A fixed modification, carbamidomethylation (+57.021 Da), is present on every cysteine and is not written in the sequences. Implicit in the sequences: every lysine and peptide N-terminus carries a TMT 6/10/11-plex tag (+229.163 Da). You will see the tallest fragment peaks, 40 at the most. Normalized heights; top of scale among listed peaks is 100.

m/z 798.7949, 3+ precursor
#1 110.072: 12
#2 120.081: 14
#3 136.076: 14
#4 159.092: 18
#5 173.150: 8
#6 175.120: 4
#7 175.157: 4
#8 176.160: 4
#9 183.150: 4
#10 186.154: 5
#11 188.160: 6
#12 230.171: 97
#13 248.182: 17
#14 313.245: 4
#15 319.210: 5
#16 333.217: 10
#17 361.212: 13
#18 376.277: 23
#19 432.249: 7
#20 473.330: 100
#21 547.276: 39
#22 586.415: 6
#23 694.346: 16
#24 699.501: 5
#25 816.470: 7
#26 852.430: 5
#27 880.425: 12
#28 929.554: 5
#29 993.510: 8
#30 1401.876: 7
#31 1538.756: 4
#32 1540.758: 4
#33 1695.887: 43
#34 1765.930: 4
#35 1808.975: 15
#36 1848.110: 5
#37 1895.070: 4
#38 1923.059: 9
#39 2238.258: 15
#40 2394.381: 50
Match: MADFWLTEKDLIPK
How sure: high
Lower-ranked matches: none in contention
Modifications: only the fixed ones
Formula: C104[13C]12H183N20[15N]3O28S
Explained intensity: 78%
Cleavages seen: 10 of 13
Neutral mass: 2393.363 Da
Order not shown by the fragments: T7-D10
Peaks accounted for: 473.33 y2, 230.17 whole tag, 2394.38 parent, 1695.89 b10, 547.28 b3, 376.28 y1, 159.09 immonium W, 694.35 b4, 1808.98 b11, 120.08 immonium F, 361.21 b1, 880.43 b5, 333.22 a1, 993.51 b6, 432.25 b2, 1401.88 y8, 586.42 y3, 1848.11 y11, 852.43 a5, 699.50 y4

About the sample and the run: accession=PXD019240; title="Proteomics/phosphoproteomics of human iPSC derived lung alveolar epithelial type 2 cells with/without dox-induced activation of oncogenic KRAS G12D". Organism of origin: Homo sapiens. Proteins were subjected to digestion with trypsin. The instrument was Q Exactive HF-X. Fragment peaks have been charge-reduced to 1+ wherever their charge could be determined.